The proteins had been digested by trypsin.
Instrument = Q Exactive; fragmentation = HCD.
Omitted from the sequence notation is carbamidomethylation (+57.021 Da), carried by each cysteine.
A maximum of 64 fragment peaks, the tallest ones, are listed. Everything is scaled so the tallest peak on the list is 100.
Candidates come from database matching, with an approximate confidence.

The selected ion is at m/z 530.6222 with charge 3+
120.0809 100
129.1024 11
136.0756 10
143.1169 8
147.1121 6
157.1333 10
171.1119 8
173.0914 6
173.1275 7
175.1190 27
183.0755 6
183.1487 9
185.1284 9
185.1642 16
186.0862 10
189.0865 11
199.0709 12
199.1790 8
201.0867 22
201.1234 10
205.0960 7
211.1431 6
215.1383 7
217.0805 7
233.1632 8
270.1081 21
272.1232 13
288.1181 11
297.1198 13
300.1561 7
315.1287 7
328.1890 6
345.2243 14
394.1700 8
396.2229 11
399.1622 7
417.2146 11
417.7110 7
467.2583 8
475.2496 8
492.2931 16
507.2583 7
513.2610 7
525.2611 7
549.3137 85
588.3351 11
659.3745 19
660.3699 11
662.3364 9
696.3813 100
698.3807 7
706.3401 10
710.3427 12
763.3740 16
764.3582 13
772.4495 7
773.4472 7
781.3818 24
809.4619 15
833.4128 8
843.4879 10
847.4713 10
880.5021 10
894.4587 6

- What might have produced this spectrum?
  EANPLGQALFGFVAR, probability 0.90

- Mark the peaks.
  120.0809 immonium F | 143.1169 int. LG-CO | 157.1333 int. AL-CO | 171.1119 int. LG | 173.0914 a2 | 175.1190 y1 | 183.0755 b2-H2O | 183.1487 int. PL-CO | 185.1284 int. AL | 186.0862 int. AN | 201.0867 b2 | 205.0960 int. FG | 211.1431 int. PL | 297.1198 b3-H2O | 315.1287 b3 | 345.2243 y3 | 394.1700 b4-H2O | 396.2229 int. ANPL | 467.2583 int. PLGQA | 492.2931 y4 | 507.2583 b5-H2O | 525.2611 b5 | 549.3137 y5 | 696.3813 y6 | 710.3427 b7 | 763.3740 b8-H2O | 764.3582 b8-NH3 | 781.3818 b8 | 809.4619 y7 | 880.5021 y8 | 894.4587 b9

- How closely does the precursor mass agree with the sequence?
  The mass error is +5.4 ppm, as the calculated m/z is 530.6193.

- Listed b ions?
  b2, b3, b5, b7, b8 and b9.